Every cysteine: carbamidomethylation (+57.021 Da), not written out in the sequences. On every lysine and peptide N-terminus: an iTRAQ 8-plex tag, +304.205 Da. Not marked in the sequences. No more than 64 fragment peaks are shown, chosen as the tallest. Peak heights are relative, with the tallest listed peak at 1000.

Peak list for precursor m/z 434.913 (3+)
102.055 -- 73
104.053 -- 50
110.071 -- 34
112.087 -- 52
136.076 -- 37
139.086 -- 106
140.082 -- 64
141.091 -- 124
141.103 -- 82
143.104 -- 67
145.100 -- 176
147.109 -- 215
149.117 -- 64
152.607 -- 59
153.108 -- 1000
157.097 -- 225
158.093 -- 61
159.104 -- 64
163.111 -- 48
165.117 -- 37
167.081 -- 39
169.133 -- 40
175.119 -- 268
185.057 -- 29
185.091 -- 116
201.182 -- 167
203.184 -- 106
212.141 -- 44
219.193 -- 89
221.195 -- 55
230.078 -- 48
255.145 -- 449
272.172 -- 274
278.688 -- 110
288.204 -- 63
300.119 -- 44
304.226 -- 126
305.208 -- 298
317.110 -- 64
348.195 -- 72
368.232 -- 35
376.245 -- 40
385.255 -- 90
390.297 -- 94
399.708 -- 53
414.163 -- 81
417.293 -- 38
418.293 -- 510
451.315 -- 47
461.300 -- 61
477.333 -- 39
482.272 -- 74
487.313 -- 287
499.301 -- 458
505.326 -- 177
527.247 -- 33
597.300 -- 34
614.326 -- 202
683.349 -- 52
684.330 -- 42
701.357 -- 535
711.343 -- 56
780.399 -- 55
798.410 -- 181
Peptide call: LSPSDNLPR - 99%
Monoisotopic mass: 1301.7246 Da; Intensity explained: 56%; Bond coverage: 8 of 8; Organism: Capra hircus; Order not shown by the fragments: none
Annotated peaks:
112.087: imm(R-NH3)
157.097: internal SP-CO
158.093: y(1)-NH3
167.081: internal SP-H2O
175.119: y(1)
185.091: internal SP
230.078: internal DN
255.145: y(2)-NH3
272.172: y(2)
300.119: internal PSD
317.110: internal SDN
368.232: y(3)-NH3
385.255: y(3)
390.297: a(1)
399.708: y(7)^2
414.163: internal PSDN
418.293: b(1)
477.333: a(2)
482.272: y(4)-NH3
487.313: b(2)-H2O
499.301: y(4)
505.326: b(2)
527.247: internal PSDNL
597.300: y(5)-NH3
614.326: y(5)
683.349: y(6)-H2O
684.330: y(6)-NH3
701.357: y(6)
780.399: y(7)-H2O
798.410: y(7)

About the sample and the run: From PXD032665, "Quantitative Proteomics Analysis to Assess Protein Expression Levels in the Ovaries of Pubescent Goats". The sample analysed here came from Capra hircus. Recorded for this sample: strain: Anhui white goat; material: ovary; itraq mix: prepubertal and pubertal ovaries. Digestion: trypsin. These spectra were measured on Q Exactive HF.